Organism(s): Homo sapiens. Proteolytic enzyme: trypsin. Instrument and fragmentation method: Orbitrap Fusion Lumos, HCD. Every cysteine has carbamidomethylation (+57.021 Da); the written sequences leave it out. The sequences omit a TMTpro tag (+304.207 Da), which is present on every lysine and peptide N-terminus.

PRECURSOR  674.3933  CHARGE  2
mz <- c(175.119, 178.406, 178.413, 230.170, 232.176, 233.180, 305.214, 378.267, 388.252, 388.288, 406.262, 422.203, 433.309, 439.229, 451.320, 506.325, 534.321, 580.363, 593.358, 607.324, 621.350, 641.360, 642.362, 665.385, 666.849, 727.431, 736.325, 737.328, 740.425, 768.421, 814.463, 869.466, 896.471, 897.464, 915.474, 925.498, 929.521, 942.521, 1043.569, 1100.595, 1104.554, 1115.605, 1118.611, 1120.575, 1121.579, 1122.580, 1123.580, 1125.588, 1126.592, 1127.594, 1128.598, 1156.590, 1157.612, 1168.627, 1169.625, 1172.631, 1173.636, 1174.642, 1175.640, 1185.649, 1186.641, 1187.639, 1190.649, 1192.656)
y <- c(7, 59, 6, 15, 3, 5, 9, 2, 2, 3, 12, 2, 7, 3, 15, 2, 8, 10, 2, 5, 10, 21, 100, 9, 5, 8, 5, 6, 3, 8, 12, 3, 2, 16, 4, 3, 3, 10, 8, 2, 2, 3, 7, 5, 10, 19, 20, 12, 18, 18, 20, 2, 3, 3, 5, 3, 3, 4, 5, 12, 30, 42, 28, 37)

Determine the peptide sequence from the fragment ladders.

The 2+ precursor at m/z 674.3933 corresponds to a neutral mass of 1346.772 Da.

y-ion series, C-terminus onward, starting at 19.018 (water plus a proton):
y1 451.320: +432.302 = K(+304.21)
y2 580.363: +129.043 = a gap consistent with E
y3 727.431: +147.068 = F
y4 814.463: +87.032 = S
y ion 942.521: +128.058 = maybe Q, or A + G; order not shown
Subtracting the last y ion from MH+: 405.26 = T with the terminal +304.21

Reading the b ions from the N-terminus, with a proton (1.007) as the start:
b1 406.262: +405.255 = T with the terminal +304.21
b ion 534.321: +128.059 = maybe Q, or A + G; order not shown
b ion 621.350: +87.029 = S
b ion 768.421: +147.071 = F
b ion 897.464: +129.043 = a gap consistent with E
What is left from the last b ion to MH+ less water: 432.30 = K(+304.21)

Result: T<gap 128.059>SF<gap 129.043>K, incomplete where a mass is shown.

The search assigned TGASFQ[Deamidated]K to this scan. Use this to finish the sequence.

Gap 128.059 -> GA (128.059)
Gap 129.043 -> Q[Deamidated] (129.043)
The whole peptide comes to 1346.769 Da, against 1346.772 measured.

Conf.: near certain, 99%
Ions assigned: b6 = 897.464 | y1 = 451.320 | y4 = 814.463 | b1 = 406.262 | y6 = 942.521 | y2 = 580.363 | b4 = 621.350 | whole tag = 305.214 | precursor-H2O++ = 665.385 | b3 = 534.321 | b5 = 768.421 | y3 = 727.431 | y1-H2O = 433.309 | y6-NH3 = 925.498 | a5 = 740.425 | a6 = 869.466 | a4 = 593.358 | a3 = 506.325 | a1 = 378.267